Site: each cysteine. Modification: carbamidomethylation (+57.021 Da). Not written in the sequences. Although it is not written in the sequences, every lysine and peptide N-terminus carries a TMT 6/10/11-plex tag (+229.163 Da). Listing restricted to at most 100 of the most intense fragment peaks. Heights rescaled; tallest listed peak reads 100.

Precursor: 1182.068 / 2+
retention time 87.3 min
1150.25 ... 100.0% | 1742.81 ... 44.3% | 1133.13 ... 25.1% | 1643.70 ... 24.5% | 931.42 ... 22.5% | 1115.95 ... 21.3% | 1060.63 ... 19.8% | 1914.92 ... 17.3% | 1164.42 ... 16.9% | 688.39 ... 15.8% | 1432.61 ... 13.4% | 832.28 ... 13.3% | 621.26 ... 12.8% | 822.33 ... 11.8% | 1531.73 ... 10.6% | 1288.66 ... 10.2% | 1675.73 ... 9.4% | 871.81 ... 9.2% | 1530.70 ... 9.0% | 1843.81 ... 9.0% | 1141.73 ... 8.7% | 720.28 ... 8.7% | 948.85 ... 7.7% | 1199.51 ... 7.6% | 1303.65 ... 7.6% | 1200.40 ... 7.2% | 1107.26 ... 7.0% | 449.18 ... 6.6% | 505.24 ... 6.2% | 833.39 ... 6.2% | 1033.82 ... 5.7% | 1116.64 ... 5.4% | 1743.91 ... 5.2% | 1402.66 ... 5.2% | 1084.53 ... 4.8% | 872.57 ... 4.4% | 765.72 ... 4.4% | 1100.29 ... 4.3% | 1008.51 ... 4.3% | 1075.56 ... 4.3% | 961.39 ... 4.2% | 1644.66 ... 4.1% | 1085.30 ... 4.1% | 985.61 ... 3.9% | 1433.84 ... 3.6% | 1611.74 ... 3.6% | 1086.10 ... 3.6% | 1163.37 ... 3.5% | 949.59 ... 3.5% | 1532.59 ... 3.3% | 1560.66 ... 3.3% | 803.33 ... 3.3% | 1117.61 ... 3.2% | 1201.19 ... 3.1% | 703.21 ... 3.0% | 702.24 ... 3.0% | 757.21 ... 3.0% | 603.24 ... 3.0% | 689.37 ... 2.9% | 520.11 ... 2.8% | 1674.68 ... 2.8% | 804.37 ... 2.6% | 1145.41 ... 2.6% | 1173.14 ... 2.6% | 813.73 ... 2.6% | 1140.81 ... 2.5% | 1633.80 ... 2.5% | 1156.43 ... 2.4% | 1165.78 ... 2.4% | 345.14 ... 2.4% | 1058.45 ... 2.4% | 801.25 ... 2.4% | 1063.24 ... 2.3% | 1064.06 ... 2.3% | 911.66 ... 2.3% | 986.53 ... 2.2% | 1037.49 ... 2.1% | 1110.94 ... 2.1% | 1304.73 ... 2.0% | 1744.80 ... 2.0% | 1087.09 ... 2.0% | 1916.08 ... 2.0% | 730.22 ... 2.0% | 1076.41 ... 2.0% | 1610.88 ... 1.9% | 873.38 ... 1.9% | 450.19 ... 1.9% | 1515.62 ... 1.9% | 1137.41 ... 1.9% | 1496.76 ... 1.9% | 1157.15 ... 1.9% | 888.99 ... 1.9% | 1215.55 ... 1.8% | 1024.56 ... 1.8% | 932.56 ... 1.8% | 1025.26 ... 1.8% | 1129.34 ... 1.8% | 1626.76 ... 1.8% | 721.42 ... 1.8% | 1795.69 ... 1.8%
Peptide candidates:
- CDPTEVELDNQIVTATQSN (99%)
Elemental formula: C94[13C]4H160N25[15N]O39S | Calculated monoisotopic mass: 2362.1161 Da | Protein's organism: Homo sapiens
Peak identities: b13 1742.81; b12 1643.70; b6 931.42; b7 1060.63; b15 1914.92; y13 1432.61; b5 832.28; y6 621.26; y14 1531.73; b9 1288.66; b11 1530.70; b14 1843.81; y7 720.28; y12 1303.65; y4 449.18; b2 505.24; y8 833.39; b10 1402.66; y10 1075.56; y9 961.39; b12 isotope 1644.66; y14 isotope 1532.59; y7-H2O 702.24; y6-H2O 603.24; y5 520.11; precursor-H2O++ 1173.14; y10-NH3 1058.45; y12 isotope 1304.73; b15 isotope 1916.08; y10 isotope 1076.41; y4 isotope 450.19; b6 isotope 932.56; b12-NH3 1626.76; y7 isotope 721.42

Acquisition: Sample origin: Homo sapiens. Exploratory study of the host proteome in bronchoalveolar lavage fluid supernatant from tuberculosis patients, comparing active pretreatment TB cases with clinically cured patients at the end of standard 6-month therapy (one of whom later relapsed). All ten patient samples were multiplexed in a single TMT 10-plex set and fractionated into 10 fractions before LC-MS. The sample: material: bronchoalveolar lavage fluid supernatant; mixed groups: active TB pretreatment and end of treatment in one TMT set; extract: albumin and IgG depleted, C18 StageTip fractionated peptides; fraction: fraction 2. The digesting enzyme was trypsin. The spectra come from Orbitrap Fusion Lumos, and fragmentation was by CID. Low-resolution MS/MS; allow 0.5 m/z on fragment masses.